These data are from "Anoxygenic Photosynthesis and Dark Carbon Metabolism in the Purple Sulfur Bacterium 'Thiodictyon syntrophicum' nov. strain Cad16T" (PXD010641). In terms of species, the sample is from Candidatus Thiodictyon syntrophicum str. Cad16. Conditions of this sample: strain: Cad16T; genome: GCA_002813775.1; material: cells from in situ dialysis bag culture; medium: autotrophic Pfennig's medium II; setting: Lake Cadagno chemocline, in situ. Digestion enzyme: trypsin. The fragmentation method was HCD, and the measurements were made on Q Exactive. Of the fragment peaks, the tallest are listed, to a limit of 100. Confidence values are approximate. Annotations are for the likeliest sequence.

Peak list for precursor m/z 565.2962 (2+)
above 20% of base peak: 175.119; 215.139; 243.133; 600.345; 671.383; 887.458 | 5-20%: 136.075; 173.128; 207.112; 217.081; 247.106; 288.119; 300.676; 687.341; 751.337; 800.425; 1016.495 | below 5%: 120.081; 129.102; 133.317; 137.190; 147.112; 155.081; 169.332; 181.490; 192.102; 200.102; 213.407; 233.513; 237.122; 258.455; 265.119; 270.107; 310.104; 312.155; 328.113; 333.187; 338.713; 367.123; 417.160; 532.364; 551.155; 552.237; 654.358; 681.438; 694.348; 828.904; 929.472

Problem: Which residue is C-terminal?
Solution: Arginine, written R.

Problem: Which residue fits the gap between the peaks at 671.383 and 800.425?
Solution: Gap: 129.042 | Match: glutamate (E) | Residue mass: 129.043

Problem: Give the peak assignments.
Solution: 175.119 y1; 333.187 y3; 600.345 y6; 300.676 y6 2+; 671.383 y7; 800.425 y8; 887.458 y9; 1016.495 y10; 243.133 b2; 654.358 y7-NH3; 312.155 b3-H2O; 215.139 a2; 155.081 internal PG; 217.081 internal ES; 270.107 internal SEA-H2O; 288.119 internal SEA; 417.160 internal ESEA

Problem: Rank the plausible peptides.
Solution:
* IESEAPGLSAR [99%]

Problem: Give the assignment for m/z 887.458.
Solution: The ion observed at m/z 887.458 is y9. It represents the last 9 residues (SEAPGLSAR), charge 1+.

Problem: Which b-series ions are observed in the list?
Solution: b2.